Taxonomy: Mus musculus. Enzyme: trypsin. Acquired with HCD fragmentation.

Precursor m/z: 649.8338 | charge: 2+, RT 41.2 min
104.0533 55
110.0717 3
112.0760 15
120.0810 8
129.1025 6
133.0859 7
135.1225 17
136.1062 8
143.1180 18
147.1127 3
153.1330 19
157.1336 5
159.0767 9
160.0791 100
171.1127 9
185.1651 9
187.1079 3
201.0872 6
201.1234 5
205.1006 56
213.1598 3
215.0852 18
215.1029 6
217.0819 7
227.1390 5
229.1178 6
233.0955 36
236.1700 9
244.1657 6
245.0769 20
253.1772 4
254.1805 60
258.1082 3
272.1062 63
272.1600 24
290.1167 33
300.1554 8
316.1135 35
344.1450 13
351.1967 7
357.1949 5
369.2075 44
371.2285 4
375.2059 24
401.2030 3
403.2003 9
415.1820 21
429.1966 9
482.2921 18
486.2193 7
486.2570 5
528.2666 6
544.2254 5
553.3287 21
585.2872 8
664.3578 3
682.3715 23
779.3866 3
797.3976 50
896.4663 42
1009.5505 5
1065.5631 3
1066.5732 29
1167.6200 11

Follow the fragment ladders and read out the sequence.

Precursor neutral mass is 1297.653 Da (m/z 649.8338, charge state 2+).

y series read C-terminus first; origin at water plus a proton (19.018):
y1 153.1330: +134.1152 = K(+6.02)
y2 254.1805: +101.0475 = T
y3 369.2075: +115.0270 = D
y4 482.2921: +113.0846 = L/I
y5 553.3287: +71.0366 = A
y6 682.3715: +129.0428 = E
y7 797.3976: +115.0261 = D
y8 896.4663: +99.0687 = V
y9 1009.5505: +113.0842 = L/I
y10 1066.5732: +57.0227 = G
y11 1167.6200: +101.0468 = T
Intact peptide (MH+) less the final y ion: 131.04 = M

b ladder as read from the N-terminus, with a proton (1.007) as the base:
b2 233.0955: +232.0882 = a gap that fits M + T (order open)
b3 290.1167: +57.0212 = G
b4 403.2003: +113.0836 = L/I

Matched to MTGLVDEAIDTK(+6.02), 1297.653 Da calc. Caveat: nothing in these steps tells L from I.

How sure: 0.99
Peak labels:
104.0533,imm M
135.1225,y_1-H2O
136.1062,y_1-NH3
143.1180,internal-GL-CO
153.1330,y_1
159.0767,internal-TG
171.1127,internal-GL
185.1651,internal-LV-CO
187.1079,internal-VD-CO
201.0872,internal-EA
201.1234,internal-ID-CO
205.1006,a_2
213.1598,internal-LV
215.0852,b_2-H2O
215.1029,internal-VD
217.0819,internal-DT
229.1178,internal-ID
233.0955,b_2
236.1700,y_2-H2O
245.0769,internal-DE
254.1805,y_2
272.1062,b_3-H2O
272.1600,internal-TGL
290.1167,b_3
300.1554,internal-AID
316.1135,internal-DEA
344.1450,internal-VDE
351.1967,y_3-H2O
369.2075,y_3
371.2285,internal-TGLV
375.2059,a_4
401.2030,internal-AIDT
403.2003,b_4
415.1820,internal-VDEA
429.1966,internal-DEAI
482.2921,y_4
553.3287,y_5
664.3578,y_6-H2O
682.3715,y_6
779.3866,y_7-H2O
797.3976,y_7
896.4663,y_8
1009.5505,y_9
1066.5732,y_10
1167.6200,y_11